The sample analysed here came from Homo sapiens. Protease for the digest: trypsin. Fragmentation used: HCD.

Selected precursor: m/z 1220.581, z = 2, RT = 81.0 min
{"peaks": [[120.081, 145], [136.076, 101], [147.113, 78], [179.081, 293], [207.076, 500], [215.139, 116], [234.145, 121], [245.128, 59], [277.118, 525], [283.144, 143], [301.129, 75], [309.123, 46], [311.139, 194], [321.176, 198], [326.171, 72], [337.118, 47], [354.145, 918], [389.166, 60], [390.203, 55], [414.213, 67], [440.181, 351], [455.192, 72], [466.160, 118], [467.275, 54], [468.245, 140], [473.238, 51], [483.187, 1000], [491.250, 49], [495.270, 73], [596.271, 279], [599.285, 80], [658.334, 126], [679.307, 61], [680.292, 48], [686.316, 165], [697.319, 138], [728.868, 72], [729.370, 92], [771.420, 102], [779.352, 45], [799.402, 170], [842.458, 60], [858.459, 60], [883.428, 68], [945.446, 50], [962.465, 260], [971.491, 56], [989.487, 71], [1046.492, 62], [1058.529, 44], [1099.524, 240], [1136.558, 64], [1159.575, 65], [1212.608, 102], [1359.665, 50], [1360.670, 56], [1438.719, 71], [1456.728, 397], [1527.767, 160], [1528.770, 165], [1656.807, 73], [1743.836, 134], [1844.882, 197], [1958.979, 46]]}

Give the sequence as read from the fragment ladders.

The neutral mass is 2439.147 Da for the 2+ precursor at m/z 1220.581.

y ions in order from the C-terminus, measured from water plus a proton (19.018):
y1 147.113: +128.095 = K
y2 234.145: +87.032 = S
y3 321.176: +87.031 = S
y4 468.245: +147.069 = F
y5 599.285: +131.040 = M
y6 686.316: +87.031 = S
y7 799.402: +113.086 = L/I
y8 962.465: +163.063 = Y
y9 1099.524: +137.059 = H
y10 1212.608: +113.084 = L/I
y11 1359.665: +147.057 = F
y12 1456.728: +97.063 = P
y13 1527.767: +71.039 = A
y14 1656.807: +129.040 = E
y15 1743.836: +87.029 = S
y16 1844.882: +101.046 = T
Going from the last y ion to the whole peptide (MH+): 595.27 = a gap that this step does not resolve

Stepping through the b ions from the N-terminus, beginning from a proton (1.007):
b1 207.076: +206.069 = Y with the terminal +43.01
b2 354.145: +147.069 = F
b3 483.187: +129.042 = E
b4 596.271: +113.084 = L/I
b5 697.319: +101.048 = T

The matching peptide is (carb)-YFEITSEAPFLHYLSMFSSK; 2439.146 Da is its calculated mass. Telling L from I takes more than these masses.

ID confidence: 0.99
Explained peaks: 147.113 (y(1)) | 234.145 (y(2)) | 321.176 (y(3)) | 468.245 (y(4)) | 599.285 (y(5)) | 686.316 (y(6)) | 799.402 (y(7)) | 962.465 (y(8)) | 1099.524 (y(9)) | 1212.608 (y(10)) | 1359.665 (y(11)) | 1456.728 (y(12)) | 728.868 (y(12)²⁺) | 1527.767 (y(13)) | 1656.807 (y(14)) | 1743.836 (y(15)) | 1844.882 (y(16)) | 207.076 (b(1)) | 354.145 (b(2)) | 483.187 (b(3)) | 596.271 (b(4)) | 697.319 (b(5)) | 945.446 (y(8)-NH3) | 1438.719 (y(12)-H2O) | 679.307 (b(5)-H2O) | 179.081 (a(1)) | 455.192 (a(3)) | 215.139 (internal-IT) | 245.128 (internal-PF) | 277.118 (internal-FE) | 301.129 (internal-HY) | 389.166 (internal-TSEA) | 390.203 (internal-FEI) | 414.213 (internal-LHY) | 491.250 (internal-FEIT) | 495.270 (internal-PFLH) | 658.334 (internal-PFLHY) | 771.420 (internal-PFLHYL) | 120.081 (imm(F)) | 136.076 (imm(Y)) | 729.370 (y(12)²⁺ iso1) | 1360.670 (y(11) iso1) | 1528.770 (y(13) iso1)